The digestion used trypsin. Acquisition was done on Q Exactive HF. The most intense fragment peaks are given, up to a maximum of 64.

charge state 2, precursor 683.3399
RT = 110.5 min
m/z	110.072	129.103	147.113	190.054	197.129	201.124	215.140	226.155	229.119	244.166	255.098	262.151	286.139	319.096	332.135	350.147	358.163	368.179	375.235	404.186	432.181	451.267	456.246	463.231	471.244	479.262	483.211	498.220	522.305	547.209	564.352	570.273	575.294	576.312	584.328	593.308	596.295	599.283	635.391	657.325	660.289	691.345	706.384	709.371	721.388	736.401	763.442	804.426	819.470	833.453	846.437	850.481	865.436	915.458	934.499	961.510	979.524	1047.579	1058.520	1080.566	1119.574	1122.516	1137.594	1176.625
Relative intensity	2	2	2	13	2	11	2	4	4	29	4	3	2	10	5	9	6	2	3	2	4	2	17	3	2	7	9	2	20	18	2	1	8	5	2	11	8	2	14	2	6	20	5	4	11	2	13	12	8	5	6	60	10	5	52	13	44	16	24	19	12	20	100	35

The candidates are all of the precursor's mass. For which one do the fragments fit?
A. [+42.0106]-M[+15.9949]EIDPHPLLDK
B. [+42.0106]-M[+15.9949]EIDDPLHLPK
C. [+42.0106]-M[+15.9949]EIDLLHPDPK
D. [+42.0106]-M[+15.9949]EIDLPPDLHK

Answer C: [+42.0106]-M[+15.9949]EIDLLHPDPK.

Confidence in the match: almost certain, 99%
Fragment annotation: 110.072 H immonium | 129.103 y(1)-H2O | 147.113 y(1) | 190.054 b(1) | 226.155 y(2)-H2O | 244.166 y(2) | 255.098 b(2)-CH4SO | 319.096 b(2) | 350.147 int. HPD | 358.163 int. EID | 404.186 a(3) | 432.181 b(3) | 456.246 y(4) | 463.231 int. LHPD | 471.244 int. EIDL | 479.262 int. DLLH | 483.211 b(4)-CH4SO | 547.209 b(4) | 575.294 y(5)-H2O | 593.308 y(5) | 596.295 b(5)-CH4SO | 660.289 b(5) | 706.384 y(6) | 819.470 y(7) | 846.437 b(7)-CH4SO | 934.499 y(8) | 1047.579 y(9) | 1058.520 b(9)-CH4SO | 1122.516 b(9) | 1176.625 y(10)